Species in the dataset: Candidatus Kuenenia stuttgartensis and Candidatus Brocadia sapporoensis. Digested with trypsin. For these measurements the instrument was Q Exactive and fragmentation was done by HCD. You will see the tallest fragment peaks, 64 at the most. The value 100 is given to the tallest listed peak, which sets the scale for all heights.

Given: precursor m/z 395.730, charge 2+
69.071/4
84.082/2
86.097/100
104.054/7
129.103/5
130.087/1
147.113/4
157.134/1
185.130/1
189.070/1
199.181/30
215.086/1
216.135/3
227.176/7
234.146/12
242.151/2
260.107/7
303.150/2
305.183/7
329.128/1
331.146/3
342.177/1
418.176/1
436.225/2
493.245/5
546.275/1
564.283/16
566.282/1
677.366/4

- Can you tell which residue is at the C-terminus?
  Lysine (K).

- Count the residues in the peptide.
  8 residues.

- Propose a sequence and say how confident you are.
  ILAGMASK 99%

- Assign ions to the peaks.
  84.08 -> immonium K-NH3 | 86.10 -> immonium L/I | 104.05 -> immonium M | 129.10 -> y1-H2O | 130.09 -> y1-NH3 | 147.11 -> y1 | 157.13 -> internal-LA-CO | 185.13 -> internal-LA | 189.07 -> internal-GM | 199.18 -> a2 | 216.14 -> y2-H2O | 227.18 -> b2 | 234.15 -> y2 | 242.15 -> internal-LAG | 260.11 -> internal-AGM | 305.18 -> y3 | 331.15 -> internal-AGMA | 436.23 -> y4 | 493.25 -> y5 | 546.28 -> y6-H2O | 564.28 -> y6 | 677.37 -> y7

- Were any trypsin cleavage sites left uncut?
  Zero missed sites.

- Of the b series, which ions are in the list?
  b2.

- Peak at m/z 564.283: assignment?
  That peak, m/z 564.283, is y6: the last 6 residues (AGMASK), charge 1+.